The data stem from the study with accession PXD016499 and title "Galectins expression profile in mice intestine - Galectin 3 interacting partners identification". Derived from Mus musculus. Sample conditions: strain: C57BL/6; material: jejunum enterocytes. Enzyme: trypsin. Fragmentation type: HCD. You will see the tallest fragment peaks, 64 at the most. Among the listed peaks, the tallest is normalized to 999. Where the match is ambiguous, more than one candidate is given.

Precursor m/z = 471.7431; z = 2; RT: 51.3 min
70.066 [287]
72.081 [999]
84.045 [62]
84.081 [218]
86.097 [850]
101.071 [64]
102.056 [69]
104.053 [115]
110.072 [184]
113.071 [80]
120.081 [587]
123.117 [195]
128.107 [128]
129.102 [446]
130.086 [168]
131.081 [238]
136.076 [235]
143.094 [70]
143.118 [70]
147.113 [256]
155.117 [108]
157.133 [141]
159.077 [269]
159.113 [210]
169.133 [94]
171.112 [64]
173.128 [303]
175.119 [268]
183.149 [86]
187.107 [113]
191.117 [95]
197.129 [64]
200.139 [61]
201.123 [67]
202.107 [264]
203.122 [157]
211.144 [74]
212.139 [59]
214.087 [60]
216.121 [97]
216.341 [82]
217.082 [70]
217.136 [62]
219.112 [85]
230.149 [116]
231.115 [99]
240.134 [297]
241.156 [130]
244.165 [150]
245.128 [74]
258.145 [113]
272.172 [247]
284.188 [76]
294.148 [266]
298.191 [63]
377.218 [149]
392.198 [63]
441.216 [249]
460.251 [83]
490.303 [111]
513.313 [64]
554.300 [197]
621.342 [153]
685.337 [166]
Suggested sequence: ASVMLFM(+15.99)K 99%
Elemental formula: C42H71N9O11S2; Calculated monoisotopic mass: 941.4714 Da; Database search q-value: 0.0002; Protein match: Glutaredoxin-3 (Glrx3, Q9CQM9); Stretches of unproven order: A1-S2
Ions assigned: 72.081 Imm-V; 84.081 Imm-K-NH3; 86.097 Imm-L/I; 104.053 Imm-M; 120.081 Imm-F; 129.102 y(1)-H2O+; 130.086 y(1)-NH3+; 131.081 a(2)+; 147.113 y(1)+; 159.077 b(2)+; 159.113 int(SV-CO); 187.107 int(SV); 203.122 int(VM-CO); 230.149 a(3)+; 231.115 int(VM); 240.134 b(3)-H2O+; 258.145 b(3)+; 294.148 y(2)+; 377.218 y(3)-CH4SO+; 392.198 int(MLF); 441.216 y(3)+; 490.303 y(4)-CH4SO+; 554.300 y(4)+; 621.342 y(5)-CH4SO+; 685.337 y(5)+